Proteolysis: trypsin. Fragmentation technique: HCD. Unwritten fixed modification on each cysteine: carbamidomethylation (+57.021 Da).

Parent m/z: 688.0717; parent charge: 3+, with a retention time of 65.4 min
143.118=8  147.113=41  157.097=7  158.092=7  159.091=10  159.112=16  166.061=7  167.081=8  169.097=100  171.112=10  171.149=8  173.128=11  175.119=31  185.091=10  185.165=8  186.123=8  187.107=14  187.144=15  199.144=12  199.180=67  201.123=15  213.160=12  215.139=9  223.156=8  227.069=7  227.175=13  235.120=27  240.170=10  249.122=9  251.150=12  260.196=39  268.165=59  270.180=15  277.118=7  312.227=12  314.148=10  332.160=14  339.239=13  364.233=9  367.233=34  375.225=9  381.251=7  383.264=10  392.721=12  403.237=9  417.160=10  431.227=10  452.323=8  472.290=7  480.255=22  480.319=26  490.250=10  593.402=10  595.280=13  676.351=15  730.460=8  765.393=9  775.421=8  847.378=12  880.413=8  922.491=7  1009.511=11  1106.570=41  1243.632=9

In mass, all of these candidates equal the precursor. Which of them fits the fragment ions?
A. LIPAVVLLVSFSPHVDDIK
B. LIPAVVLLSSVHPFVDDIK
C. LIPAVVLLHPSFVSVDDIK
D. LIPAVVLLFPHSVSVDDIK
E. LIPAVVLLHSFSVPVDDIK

Choice C (LIPAVVLLHPSFVSVDDIK).

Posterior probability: 0.99
Labelled peaks:
147.113: y1
260.196: y2
375.225: y3
490.250: y4
676.351: y6
775.421: y7
922.491: y8
1009.511: y9
1106.570: y10
1243.632: y11
227.175: b2
593.402: b6
199.180: a2
268.165: int. PAV
270.180: int. AVV
312.227: int. VVL
314.148: int. PSF-H2O
332.160: int. PSF
364.233: int. LLH
367.233: int. PAVV
381.251: int. IPAV
383.264: int. AVVL
417.160: int. SVDD
431.227: int. PSFV
480.319: int. PAVVL